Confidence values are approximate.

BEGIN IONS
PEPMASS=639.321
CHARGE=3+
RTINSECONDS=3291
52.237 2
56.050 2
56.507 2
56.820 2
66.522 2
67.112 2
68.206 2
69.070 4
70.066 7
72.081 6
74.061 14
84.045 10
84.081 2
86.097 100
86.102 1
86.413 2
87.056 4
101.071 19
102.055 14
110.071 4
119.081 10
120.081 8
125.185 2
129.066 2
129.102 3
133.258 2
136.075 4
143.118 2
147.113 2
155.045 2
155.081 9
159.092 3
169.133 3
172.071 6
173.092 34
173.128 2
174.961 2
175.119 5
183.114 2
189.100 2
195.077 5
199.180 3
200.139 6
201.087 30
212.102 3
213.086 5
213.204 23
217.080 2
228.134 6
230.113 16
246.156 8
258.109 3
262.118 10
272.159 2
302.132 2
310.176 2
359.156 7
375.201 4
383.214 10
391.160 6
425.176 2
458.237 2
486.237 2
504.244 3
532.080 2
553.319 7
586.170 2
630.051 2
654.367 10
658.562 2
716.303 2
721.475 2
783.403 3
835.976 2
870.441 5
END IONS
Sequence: AETQEFNIISETGIHAR, probability 99%
Calculated monoisotopic mass: 1914.9436 Da | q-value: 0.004 | Source protein: Phosphocarrier protein HPr (FTRO_0040660, A0A3F3H1B3) | Stretches of unproven order: A1-E2, Q4-I9, G13-I14
Matched peaks: y1 at 175.119; y2 at 246.156; y3 at 383.214; y5 at 553.319; y6 at 654.367; y7 at 783.403; y8 at 870.441; b2 at 201.087; b3 at 302.132; a2 at 173.092; NI-CO internal at 200.139; TQ-H2O internal at 212.102; SE internal at 217.080; NI internal at 228.134; TQ internal at 230.113; QE internal at 258.109; FN internal at 262.118; TGI internal at 272.159; ETQ internal at 359.156; FNI internal at 375.201; EFN internal at 391.160; EFNI internal at 504.244; immonium T at 74.061; immonium E-H2O at 84.045; immonium L/I at 86.097; immonium N at 87.056; immonium Q at 101.071; immonium E at 102.055; immonium H at 110.071; immonium F at 120.081

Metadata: This one is from Fructobacillus tropaeoli. Peptides were produced with trypsin as the protease. MS2 spectra: HCD, acquired on Q Exactive HF.